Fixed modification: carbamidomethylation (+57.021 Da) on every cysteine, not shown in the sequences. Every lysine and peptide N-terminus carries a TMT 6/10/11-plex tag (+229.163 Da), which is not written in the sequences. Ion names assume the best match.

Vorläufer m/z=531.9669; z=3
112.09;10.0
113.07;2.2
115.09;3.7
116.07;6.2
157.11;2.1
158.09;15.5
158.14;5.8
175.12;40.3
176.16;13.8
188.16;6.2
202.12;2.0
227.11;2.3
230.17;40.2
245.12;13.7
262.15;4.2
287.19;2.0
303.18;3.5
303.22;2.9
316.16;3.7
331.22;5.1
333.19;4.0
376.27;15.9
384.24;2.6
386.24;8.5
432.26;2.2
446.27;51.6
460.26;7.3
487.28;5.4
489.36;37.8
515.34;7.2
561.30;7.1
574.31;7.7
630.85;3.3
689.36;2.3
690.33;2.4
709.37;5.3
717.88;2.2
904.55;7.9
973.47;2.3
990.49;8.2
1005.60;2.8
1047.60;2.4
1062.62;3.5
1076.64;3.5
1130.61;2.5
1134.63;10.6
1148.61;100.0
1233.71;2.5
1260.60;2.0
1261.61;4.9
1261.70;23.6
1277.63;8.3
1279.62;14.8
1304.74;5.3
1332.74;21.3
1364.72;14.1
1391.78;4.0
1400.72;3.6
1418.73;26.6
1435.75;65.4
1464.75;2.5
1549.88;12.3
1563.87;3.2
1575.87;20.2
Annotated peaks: 175.12 y1 | 262.15 y2 | 333.19 y3 | 446.27 y4 | 561.30 y5 | 690.33 y6 | 1047.60 y7 | 1134.63 y8 | 331.22 b1 | 460.26 b2 | 904.55 b4 | 1148.61 b6 | 1261.70 b7 | 1332.74 b8 | 157.11 y1-H2O | 158.09 y1-NH3 | 245.12 y2-NH3 | 316.16 y3-NH3 | 1130.61 b6-H2O | 303.22 a1 | 432.26 a2 | 1233.71 a7 | 1304.74 a8 | 689.36 internal SKED | 112.09 immonium R-NH3 | 230.17 cleaved tag
Candidates:
1) TESKEDLASR | 99%
Formula: C61[13C]8H118N16[15N]2O24 | Mass error: +0.8 ppm | Matched intensity: 53% | Source protein: VWFA domain-containing protein (NEMVEDRAFT_v1g207953, A7S7E3) | Position in protein: 3483-3492 | Measured neutral mass: 1592.879 Da | Residues the ladder does not order: none

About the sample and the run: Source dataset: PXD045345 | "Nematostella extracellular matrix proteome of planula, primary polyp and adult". Organism(s): Nematostella vectensis. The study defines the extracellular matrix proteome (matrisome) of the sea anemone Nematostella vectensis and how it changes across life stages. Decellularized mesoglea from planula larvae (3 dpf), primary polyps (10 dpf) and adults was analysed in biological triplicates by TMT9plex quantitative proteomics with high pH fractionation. Sample details: material: decellularized mesoglea (extracellular matrix). Peptides were produced with trypsin as the protease. Instrument: Q Exactive.